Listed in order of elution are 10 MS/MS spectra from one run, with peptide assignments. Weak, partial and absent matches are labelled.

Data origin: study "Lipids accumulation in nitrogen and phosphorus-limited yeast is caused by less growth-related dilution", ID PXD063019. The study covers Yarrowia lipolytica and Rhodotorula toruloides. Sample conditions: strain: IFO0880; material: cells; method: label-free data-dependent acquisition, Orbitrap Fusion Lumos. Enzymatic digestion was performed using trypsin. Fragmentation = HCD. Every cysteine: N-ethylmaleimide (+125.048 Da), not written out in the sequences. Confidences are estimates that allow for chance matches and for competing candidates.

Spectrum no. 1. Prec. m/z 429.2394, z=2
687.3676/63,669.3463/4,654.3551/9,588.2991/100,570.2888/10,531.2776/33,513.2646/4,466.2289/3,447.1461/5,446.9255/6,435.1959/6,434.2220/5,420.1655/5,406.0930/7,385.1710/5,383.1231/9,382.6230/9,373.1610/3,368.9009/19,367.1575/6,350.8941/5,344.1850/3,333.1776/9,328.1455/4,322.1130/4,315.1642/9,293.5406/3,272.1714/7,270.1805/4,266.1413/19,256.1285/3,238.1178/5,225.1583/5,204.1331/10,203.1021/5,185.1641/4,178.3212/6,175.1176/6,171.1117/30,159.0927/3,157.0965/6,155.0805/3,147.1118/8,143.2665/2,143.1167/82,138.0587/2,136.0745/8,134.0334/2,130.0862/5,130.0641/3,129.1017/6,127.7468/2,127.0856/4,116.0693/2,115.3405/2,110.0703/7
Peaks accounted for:
147.11: y1
204.13: y2
333.18: y3
434.22: y4
531.28: y5
266.14: y5^2
588.30: y6
687.37: y7
344.19: y7^2
171.11: b2
270.18: b3
654.36: b7
129.10: y1-H2O
130.09: y1-NH3
315.16: y3-H2O
513.26: y5-H2O
570.29: y6-H2O
669.35: y7-H2O
143.12: a2
127.09: internal-GP-CO
155.08: internal-GP
157.10: internal-VG
238.12: internal-GPT-H2O
256.13: internal-GPT
385.17: internal-GPTE
Suggested sequence: GLVGPTEGK
Estimated probability: 99%
Competing matches: -
Modifications: none

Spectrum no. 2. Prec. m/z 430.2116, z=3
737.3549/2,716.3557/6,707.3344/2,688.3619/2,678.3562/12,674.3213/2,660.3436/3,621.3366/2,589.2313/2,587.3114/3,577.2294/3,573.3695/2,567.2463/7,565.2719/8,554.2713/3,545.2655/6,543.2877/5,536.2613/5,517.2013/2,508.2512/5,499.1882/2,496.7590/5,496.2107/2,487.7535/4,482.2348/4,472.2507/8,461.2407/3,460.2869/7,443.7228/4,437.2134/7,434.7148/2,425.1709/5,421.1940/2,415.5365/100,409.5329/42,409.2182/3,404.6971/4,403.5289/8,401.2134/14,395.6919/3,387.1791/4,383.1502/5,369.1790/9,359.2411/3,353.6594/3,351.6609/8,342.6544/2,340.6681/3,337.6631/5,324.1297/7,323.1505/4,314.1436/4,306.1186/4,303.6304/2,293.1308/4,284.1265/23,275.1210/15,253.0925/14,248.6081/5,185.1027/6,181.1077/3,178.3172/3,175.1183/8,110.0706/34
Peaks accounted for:
175.12: y1
425.17: y3
496.21: y4
248.61: y4^2
567.25: y5
284.13: y5^2
340.67: y6^2
253.09: b2
324.13: b3
437.21: b4
508.25: b5
275.12: y5-H2O^2
306.12: b3-H2O
472.25: b10-H2O^2
409.22: a4
110.07: imm H
Suggested sequence: HDALATLAAPER with an aluminium ion in place of three protons (+23.958 Da) (unlocalised)
Estimated probability: 90%
Competing matches: -

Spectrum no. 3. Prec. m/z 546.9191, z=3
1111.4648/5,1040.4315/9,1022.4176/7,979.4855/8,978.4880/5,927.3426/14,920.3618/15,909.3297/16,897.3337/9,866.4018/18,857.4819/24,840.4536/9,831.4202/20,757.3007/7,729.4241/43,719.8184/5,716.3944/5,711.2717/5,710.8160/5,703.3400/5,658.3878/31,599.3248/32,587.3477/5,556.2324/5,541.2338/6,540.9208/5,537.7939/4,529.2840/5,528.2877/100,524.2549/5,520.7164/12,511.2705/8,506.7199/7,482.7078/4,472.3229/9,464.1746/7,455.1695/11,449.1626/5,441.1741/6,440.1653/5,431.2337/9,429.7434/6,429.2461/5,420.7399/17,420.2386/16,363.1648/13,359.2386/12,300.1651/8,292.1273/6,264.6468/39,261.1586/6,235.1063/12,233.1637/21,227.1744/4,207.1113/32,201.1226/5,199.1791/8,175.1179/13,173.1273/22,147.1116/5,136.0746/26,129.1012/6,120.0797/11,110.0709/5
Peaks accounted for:
175.12: y1
431.23: y3
528.29: y4
264.65: y4^2
599.32: y5
300.17: y5^2
719.82: y12^2
201.12: b2
711.27: b6
927.34: b8
464.17: b8^2
1040.43: b9
520.72: b9^2
1111.46: b10
556.23: b10^2
511.27: y4-NH3
710.82: y12-H2O^2
909.33: b8-H2O
455.17: b8-H2O^2
1022.42: b9-H2O
173.13: a2
540.92: parent-H2O^3
541.23: parent-NH3^3
207.11: internal-SF-CO
235.11: internal-SF
110.07: imm H
120.08: imm F
Suggested sequence: SISFHDESLAPQQR with an aluminium ion in place of three protons (+23.958 Da) (unlocalised)
Estimated probability: 90%
Competing matches: -

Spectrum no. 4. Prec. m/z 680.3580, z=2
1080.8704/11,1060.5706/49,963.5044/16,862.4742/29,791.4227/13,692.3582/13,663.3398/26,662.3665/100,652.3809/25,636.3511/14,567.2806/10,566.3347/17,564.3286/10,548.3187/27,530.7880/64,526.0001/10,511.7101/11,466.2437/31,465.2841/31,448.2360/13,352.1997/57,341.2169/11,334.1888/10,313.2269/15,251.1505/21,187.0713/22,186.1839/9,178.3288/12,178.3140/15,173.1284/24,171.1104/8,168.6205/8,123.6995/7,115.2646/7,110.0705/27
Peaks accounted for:
692.36: y7
791.42: y8
862.47: y9
963.50: y10
1060.57: y11
530.79: y11^2
187.07: b2
Suggested sequence: EGLPTAVTNATSAK
Estimated probability: 90%
Competing matches: -
Modifications: none

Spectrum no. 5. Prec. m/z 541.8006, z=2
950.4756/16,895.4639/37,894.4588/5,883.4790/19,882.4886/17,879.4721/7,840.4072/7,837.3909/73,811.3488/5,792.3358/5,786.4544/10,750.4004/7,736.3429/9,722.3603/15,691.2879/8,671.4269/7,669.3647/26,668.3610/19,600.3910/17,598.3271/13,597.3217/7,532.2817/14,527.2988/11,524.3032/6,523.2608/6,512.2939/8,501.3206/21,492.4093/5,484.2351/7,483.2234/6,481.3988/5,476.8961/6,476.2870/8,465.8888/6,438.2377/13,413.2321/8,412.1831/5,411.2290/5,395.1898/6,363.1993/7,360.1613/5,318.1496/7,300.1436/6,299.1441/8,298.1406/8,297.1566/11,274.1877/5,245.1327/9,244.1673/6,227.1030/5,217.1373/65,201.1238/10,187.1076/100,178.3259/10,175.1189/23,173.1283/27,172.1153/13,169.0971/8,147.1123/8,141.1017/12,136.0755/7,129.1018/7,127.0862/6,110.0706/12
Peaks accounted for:
175.12: y1
274.19: y2
501.32: y4
600.39: y5
671.43: y6
882.49: y8
201.12: b2
412.18: b4
483.22: b5
297.16: b3-H2O
298.14: b3-NH3
173.13: a2
Suggested sequence: SLND[-18.0106]AVQVVR
Estimated probability: 40%
Competing matches: S[-18.0106]LNDAVQVVR [20%]

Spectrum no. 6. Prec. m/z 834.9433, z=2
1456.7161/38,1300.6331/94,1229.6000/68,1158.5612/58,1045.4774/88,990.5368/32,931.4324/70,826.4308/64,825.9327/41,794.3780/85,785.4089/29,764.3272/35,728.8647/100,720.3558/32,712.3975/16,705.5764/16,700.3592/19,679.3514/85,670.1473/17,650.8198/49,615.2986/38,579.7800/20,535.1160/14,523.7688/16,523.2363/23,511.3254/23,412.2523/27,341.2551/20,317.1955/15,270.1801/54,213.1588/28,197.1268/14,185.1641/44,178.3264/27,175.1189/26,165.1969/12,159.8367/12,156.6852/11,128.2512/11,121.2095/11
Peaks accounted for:
175.12: y1
317.20: y3
679.35: y6
794.38: y7
931.43: y8
1045.48: y9
523.24: y9^2
1158.56: y10
579.78: y10^2
1229.60: y11
615.30: y11^2
1300.63: y12
650.82: y12^2
700.36: y13^2
1456.72: y14
728.86: y14^2
785.41: y15^2
213.16: b2
270.18: b3
511.33: b6
990.54: b10
720.36: y14-NH3^2
185.16: a2
825.93: parent-H2O^2
826.43: parent-NH3^2
Suggested sequence: VIGVAALNHDSQFAAR
Estimated probability: 99%
Competing matches: -
Modifications: none

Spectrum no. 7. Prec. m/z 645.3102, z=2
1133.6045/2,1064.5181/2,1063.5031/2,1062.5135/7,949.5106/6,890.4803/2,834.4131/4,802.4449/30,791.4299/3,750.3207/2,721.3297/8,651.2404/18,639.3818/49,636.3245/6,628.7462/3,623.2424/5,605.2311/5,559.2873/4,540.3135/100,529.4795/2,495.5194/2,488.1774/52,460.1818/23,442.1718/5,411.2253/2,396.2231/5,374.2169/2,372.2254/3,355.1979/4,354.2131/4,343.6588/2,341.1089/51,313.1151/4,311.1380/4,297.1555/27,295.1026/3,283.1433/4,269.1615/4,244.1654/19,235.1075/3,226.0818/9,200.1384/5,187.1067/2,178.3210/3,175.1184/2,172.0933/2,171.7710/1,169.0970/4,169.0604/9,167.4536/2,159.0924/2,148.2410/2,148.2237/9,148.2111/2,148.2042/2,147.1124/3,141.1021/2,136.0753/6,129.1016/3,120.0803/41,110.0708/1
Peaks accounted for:
147.11: y1
244.17: y2
372.23: y3
540.31: y5
639.38: y6
802.44: y7
949.51: y8
169.06: b2
226.08: b3
341.11: b4
488.18: b5
651.24: b6
129.10: y1-H2O
354.21: y3-H2O
355.20: y3-NH3
313.12: a4
460.18: a5
623.24: a6
141.10: internal-PA-CO
169.10: internal-PA
283.14: internal-FY-CO
297.16: internal-PAQ
311.14: internal-FY
396.22: internal-VPAQ
120.08: imm F
136.08: imm Y
Suggested sequence: AN[-17.0265]GDFYVPAQPK
Estimated probability: 70%
Competing matches: -

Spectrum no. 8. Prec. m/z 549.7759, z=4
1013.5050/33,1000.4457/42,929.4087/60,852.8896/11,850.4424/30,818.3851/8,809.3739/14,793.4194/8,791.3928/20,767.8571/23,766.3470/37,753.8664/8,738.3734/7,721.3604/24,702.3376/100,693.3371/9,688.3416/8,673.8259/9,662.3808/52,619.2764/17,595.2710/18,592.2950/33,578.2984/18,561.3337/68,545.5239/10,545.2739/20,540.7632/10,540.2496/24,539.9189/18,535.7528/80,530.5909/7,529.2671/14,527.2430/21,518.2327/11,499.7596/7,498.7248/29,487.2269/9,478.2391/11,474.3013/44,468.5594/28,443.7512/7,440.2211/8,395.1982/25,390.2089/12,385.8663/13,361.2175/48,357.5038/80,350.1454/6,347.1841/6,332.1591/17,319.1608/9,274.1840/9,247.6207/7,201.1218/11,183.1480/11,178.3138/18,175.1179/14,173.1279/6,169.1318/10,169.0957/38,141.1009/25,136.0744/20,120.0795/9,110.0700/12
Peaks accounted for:
175.12: y1
274.18: y2
361.22: y3
474.30: y4
561.33: y5
662.38: y6
793.42: y7
850.44: y8
1013.51: y9
738.37: y13^2
169.10: b2
247.62: b5^2
721.36: b8
478.24: b10^2
319.16: b10^3
535.75: b11^2
357.50: b11^3
592.30: b12^2
395.20: b12^3
673.83: b13^2
702.34: b14^2
468.56: b14^3
767.86: b15^2
818.39: b16^2
693.34: b14-H2O^2
809.37: b16-H2O^2
852.89: b17-H2O^2
141.10: a2
545.27: parent-H2O^4
545.52: parent-NH3^4
173.13: internal-SL-CO
201.12: internal-SL
350.15: internal-PHD
110.07: imm H
136.07: imm Y
Suggested sequence: PASTHGGIPHDIYGMTSLSVR
Estimated probability: 99%
Competing matches: -
Modifications: none

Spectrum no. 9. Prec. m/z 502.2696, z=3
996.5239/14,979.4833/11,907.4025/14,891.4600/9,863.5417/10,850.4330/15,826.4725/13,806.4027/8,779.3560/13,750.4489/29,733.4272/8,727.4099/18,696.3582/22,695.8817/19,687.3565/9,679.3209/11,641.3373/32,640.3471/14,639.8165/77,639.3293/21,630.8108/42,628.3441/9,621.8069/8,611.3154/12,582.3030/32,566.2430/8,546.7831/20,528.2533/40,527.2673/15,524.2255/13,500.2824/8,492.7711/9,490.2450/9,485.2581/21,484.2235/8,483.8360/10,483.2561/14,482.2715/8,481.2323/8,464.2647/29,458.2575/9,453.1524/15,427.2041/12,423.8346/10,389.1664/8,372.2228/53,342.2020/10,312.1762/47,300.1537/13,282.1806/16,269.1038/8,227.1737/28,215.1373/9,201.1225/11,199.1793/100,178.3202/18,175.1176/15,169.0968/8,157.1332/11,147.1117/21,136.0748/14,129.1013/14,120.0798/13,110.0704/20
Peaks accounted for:
147.11: y1
372.22: y4
500.28: y5
628.34: y6
727.41: y7
826.47: y8
979.48: y9
490.25: y9^2
546.78: y10^2
582.30: y11^2
639.82: y12^2
696.36: y13^2
227.17: b2
342.20: b3
679.32: b6
129.10: y1-H2O
201.12: y2-NH3
483.26: y5-NH3
611.32: y6-NH3
481.23: y9-H2O^2
630.81: y12-H2O^2
687.36: y13-H2O^2
199.18: a2
300.15: internal-LDA
453.15: internal-DALE[+23.9581]
Suggested sequence: LLDALEVVQQPGAK with an aluminium ion in place of three protons (+23.958 Da) (unlocalised)
Estimated probability: 90%
Competing matches: -

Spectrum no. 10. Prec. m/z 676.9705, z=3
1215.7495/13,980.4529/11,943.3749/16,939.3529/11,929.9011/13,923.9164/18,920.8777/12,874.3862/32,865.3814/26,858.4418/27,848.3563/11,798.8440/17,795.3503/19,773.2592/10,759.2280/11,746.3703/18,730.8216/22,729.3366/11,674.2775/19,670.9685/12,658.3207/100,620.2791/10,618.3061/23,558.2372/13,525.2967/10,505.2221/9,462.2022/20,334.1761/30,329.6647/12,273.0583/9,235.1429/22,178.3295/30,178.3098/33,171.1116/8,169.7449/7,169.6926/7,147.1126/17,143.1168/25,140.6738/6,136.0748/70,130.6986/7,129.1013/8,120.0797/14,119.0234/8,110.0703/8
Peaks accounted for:
147.11: y1
462.20: y3
658.32: y5
329.66: y5^2
858.44: y7
929.90: y16^2
171.11: b2
334.18: b3
943.37: b9
129.10: y1-H2O
143.12: a2
670.97: parent-H2O^3
136.07: imm Y
Suggested sequence: GLYVGDAENPMSIPVCSK and an aluminium ion in place of three protons (+23.958 Da), position not fixed by the fragments
Estimated probability: 40%
Competing matches: -